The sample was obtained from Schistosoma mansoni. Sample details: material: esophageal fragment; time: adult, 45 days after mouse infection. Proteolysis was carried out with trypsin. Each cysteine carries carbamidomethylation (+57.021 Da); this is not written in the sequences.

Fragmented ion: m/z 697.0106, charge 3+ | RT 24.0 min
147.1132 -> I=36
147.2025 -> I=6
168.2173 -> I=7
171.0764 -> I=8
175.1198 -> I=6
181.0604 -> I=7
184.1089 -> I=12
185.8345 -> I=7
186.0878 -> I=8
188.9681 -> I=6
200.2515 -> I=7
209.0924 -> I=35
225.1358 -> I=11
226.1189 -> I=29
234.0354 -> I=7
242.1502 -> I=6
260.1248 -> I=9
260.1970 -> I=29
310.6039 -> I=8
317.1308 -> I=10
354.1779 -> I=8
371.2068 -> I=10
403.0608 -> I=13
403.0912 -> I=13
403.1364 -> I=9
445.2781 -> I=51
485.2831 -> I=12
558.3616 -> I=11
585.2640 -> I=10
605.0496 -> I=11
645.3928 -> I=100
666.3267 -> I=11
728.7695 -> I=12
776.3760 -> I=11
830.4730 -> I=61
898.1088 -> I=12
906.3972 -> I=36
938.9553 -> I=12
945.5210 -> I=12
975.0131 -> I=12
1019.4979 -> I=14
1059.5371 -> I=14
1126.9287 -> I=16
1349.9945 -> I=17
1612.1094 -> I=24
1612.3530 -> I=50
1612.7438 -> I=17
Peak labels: {"147.1132": "y1", "260.1970": "y2", "445.2781": "y4", "558.3616": "y5", "645.3928": "y6", "830.4730": "y8", "1059.5371": "y10", "371.2068": "b3", "225.1358": "b2-H2O", "226.1189": "b2-NH3", "354.1779": "b3-NH3", "186.0878": "internal-GQ", "242.1502": "internal-QL"}
Top hit: NKQDKTDEADNGQSLGQLK (fairly confident, 90%)
PTMs: none; Molecular formula: C84H141N27O35; Calculated monoisotopic mass: 2088.0083 Da; Precursor error: +0.8 ppm; Explained intensity: 45%; Protein match: Putative ubiquitin fusion degradaton protein (A0A3Q0KUV5); Location: 236-254; Protein's organism: Schistosoma mansoni; Measured neutral mass: 2088.010 Da; Residues the ladder does not order: N1-Q3, D4-A9, D10-N11, G12-Q13, G16-Q17